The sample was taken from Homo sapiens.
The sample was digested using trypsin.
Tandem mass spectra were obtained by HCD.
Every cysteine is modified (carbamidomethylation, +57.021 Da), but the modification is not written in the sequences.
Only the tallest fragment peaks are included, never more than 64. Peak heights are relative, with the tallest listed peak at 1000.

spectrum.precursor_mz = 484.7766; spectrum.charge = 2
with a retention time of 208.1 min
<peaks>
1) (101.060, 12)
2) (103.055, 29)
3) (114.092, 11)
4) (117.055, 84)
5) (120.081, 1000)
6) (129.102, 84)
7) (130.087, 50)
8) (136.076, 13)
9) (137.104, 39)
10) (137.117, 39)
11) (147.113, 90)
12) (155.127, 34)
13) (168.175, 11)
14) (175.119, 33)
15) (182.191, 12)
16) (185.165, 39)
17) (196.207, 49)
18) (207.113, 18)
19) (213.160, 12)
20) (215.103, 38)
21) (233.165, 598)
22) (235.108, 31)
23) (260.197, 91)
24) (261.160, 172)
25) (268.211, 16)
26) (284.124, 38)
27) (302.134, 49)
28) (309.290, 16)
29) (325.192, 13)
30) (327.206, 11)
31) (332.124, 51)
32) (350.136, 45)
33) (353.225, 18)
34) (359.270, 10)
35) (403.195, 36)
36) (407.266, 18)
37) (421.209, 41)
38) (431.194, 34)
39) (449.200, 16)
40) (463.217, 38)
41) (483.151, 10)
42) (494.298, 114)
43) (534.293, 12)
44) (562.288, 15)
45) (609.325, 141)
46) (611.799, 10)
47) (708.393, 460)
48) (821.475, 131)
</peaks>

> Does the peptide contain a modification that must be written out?
Reportable modification: yes; deamidation on N4.

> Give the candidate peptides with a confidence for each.
FLVN[Deamidated]SFLK
Posterior probability: 99%

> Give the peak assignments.
- imm F, 120.08
- a(2), 233.17
- y(6), 708.39
- b(2), 261.16
- y(5), 609.33
- y(7), 821.48
- y(4), 494.30
- y(2), 260.20
- y(1), 147.11
- y(1)-H2O, 129.10
- int(N[Deamidated]SF-H2O), 332.12
- y(1)-NH3, 130.09
- int(VN[Deamidated]S), 302.13
- int(N[Deamidated]SF), 350.14
- int(LV-CO), 185.17
- int(N[Deamidated]SFL), 463.22
- int(VN[Deamidated]), 215.10
- int(VN[Deamidated]S-H2O), 284.12
- int(SF), 235.11
- y(3), 407.27
- int(SF-CO), 207.11
- int(VN[Deamidated]SF), 449.20
- b(5), 562.29
- a(5), 534.29
- int(LV), 213.16

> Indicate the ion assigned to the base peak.
Peak at m/z 120.081, assigned imm F: the immonium ion of phenylalanine.

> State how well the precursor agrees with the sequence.
theoretical_mz=484.7762; error=+0.8 ppm.

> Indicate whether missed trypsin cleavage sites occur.
The peptide contains none.

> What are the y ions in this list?
y1, y2, y3, y4, y5, y6 and y7.